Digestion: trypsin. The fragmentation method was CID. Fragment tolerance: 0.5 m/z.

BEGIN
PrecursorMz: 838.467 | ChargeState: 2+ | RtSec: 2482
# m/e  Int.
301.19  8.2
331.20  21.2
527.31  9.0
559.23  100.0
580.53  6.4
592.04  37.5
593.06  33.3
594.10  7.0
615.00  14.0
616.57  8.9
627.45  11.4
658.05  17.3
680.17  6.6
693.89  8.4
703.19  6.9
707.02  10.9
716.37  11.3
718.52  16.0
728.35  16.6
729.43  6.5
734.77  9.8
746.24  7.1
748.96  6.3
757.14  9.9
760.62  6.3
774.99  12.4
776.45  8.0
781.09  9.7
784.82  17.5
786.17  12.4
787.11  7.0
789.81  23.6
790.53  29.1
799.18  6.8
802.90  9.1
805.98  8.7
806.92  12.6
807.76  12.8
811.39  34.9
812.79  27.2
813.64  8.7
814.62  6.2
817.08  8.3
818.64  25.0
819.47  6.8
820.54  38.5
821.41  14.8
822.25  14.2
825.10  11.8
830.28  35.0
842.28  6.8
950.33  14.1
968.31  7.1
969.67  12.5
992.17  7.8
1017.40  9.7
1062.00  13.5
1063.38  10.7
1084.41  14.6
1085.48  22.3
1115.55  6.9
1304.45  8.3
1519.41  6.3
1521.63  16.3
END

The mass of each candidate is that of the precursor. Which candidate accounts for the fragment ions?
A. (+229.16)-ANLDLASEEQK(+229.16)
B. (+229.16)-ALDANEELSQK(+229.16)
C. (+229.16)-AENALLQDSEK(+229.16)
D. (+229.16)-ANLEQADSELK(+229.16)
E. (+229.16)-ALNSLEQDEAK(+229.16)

C. Counting the matched b and y ions gives 1 for A, 2 for B, 8 for C, 2 for D and 5 for E.

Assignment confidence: secure
Fragment matches:
592.04 y3
830.28 parent-NH3++
728.35 b5
1084.41 b8
707.02 y4
527.31 b3-NH3
301.19 b1
1115.55 y8-NH3
729.43 b5 isotope